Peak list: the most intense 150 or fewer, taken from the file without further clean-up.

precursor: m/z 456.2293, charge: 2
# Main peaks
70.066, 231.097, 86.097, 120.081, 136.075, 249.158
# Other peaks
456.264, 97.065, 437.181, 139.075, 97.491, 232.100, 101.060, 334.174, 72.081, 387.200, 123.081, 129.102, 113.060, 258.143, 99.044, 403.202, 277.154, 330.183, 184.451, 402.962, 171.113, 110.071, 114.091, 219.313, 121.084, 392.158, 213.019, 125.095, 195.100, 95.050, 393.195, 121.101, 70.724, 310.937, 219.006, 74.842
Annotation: 86.097 (L/I immonium); 136.075 (Y immonium); 249.158 (a2+); 437.181 (b3+); 277.154 (b2+)
Peptide call: LYC[+57.0215]SGRR
Chance of being right: 0.50

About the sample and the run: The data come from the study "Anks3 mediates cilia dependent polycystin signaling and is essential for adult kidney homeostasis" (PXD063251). The material is from Mus musculus. Sample conditions: strain: Pkd1 flox/flox; Pax8rtTA; TetOCre; material: primary kidney cell culture; extract: anti-Anks3 immunoprecipitate, 75 kDa gel band. enzyme=trypsin. Spectra were acquired on Q Exactive Plus.